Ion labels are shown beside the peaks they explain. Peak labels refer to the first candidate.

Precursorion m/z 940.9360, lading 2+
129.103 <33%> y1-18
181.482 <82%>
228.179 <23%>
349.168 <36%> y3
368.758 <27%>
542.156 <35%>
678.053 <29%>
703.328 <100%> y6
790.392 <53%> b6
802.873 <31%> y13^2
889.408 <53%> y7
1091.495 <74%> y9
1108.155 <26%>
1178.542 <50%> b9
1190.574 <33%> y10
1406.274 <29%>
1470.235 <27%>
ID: YLYNHVAMWPEQSDK
P(correct): 90%
Could also be: none
Modified residues: none | Molecular formula: C86H121N21O25S | Calculated monoisotopic mass: 1879.8563 Da | Intensity explained: 62% | Cleavages seen: 6 of 14 | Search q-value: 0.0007 | Protein match: Leucine--tRNA ligase, cytoplasmic (LARS1, Q9P2J5) | Protein positions: 685-699 | Residues the ladder does not order: Y1-L2, Y3-H5, A7-M8, P10-Q12, S13-K15

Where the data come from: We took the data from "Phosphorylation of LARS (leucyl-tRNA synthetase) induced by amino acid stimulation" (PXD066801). The sample was taken from Homo sapiens. The study asks which post-translational modifications leucyl-tRNA synthetase (LARS) acquires when cells are stimulated with amino acids, linked to its lysosomal, mTORC1-activating role. FLAG-tagged LARS expressed in HEK293T cells was affinity-purified after 24 h amino acid starvation or after 1 h amino acid restimulation, and the LARS gel band was analysed for phosphorylation. Recorded for this sample: strain: HEK293T; material: cells; genotype: overexpression of FLAG-tagged LARS; extract: anti-FLAG affinity purification, in-gel digest of LARS band. Digestion of the proteins employed trypsin. Run on Orbitrap Eclipse.